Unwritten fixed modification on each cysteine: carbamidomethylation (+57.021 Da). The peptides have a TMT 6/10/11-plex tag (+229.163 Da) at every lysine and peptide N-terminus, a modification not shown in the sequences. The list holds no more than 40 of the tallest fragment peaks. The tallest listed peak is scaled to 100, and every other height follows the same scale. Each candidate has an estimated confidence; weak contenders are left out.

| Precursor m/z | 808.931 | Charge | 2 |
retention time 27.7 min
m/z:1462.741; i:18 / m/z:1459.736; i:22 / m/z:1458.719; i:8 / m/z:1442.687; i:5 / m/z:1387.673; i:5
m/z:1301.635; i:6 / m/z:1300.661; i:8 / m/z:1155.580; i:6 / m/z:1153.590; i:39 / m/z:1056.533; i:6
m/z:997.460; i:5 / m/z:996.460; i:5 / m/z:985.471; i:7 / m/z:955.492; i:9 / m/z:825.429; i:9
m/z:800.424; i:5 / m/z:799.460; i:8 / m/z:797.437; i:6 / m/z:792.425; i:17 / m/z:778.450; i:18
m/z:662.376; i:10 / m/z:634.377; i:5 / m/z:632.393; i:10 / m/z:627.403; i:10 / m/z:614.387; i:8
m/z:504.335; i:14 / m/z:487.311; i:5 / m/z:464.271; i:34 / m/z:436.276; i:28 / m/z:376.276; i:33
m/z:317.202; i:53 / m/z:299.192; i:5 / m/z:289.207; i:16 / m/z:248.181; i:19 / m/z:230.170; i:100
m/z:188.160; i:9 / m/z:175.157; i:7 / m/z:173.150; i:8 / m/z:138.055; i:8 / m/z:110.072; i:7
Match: SFPTYCQQK
Confidence in the match: 0.99
Other candidates: none
Monoisotopic mass: 1615.8434 Da
Bond coverage: 8 of 8
Species: Homo sapiens
Observed mass: 1615.847 Da
Residues the ladder does not order: none
Interpreted peaks: tag ion = 230.17, a(1) = 289.21, b(1) = 317.20, y(1) = 376.28, a(2) = 436.28, b(2) = 464.27, y(2)-NH3 = 487.31, y(2) = 504.34, y(3)-H2O = 614.39, y(3) = 632.39, a(4) = 634.38, b(4) = 662.38, y(4) = 792.43, a(5) = 797.44, precursor-NH3++ = 800.42, b(5) = 825.43, y(5) = 955.49, b(6) = 985.47, y(6) = 1056.53, y(7) = 1153.59, y(8) = 1300.66

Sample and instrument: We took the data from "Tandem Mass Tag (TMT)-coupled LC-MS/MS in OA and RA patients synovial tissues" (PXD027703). Derived from Homo sapiens. Proteolysis was carried out with trypsin. MS/MS on Q Exactive, fragmentation by HCD.